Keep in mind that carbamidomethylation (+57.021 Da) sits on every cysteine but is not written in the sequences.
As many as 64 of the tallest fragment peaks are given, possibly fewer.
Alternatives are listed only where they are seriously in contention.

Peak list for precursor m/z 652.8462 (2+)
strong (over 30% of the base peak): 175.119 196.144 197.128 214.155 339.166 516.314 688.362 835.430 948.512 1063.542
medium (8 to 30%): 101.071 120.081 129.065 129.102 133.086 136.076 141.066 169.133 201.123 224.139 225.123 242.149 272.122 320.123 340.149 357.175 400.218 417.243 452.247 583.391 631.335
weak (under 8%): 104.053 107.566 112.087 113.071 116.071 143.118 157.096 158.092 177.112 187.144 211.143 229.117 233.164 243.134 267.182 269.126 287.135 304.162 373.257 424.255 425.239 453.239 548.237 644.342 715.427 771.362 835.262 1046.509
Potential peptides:
  QLDLFGDVLER	confident
Elemental formula: C58H93N15O19
Calculated mass: 1303.6772 Da
Backbone bonds with an ion: 9 of 10
Residues whose order the peaks leave open: Q1-L2
Peak assignments: [(175.12, "y1"), (304.16, "y2"), (417.24, "y3"), (516.31, "y4"), (631.34, "y5"), (688.36, "y6"), (835.43, "y7"), (948.51, "y8"), (1063.54, "y9"), (242.15, "b2"), (357.18, "b3"), (158.09, "y1-17"), (287.14, "y2-17"), (400.22, "y3-17"), (1046.51, "y9-17"), (224.14, "b2-18"), (225.12, "b2-17"), (339.17, "b3-18"), (340.15, "b3-17"), (452.25, "b4-18"), (771.36, "b7-18"), (101.07, "a1"), (214.16, "a2"), (201.12, "LD-28 internal"), (229.12, "LD internal"), (243.13, "LE internal"), (272.12, "GDV internal"), (320.12, "FGD internal"), (112.09, "immonium R-17"), (120.08, "immonium F")]

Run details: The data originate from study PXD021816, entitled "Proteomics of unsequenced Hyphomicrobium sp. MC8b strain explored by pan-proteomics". Organism of origin: Hyphomicrobium sp. MC8b. The sample: strain: MC8b; material: cells; medium: mineral minimal medium; time: exponential phase; genome: PRJEB40967. Enzyme: trypsin. The instrument was Q Exactive HF.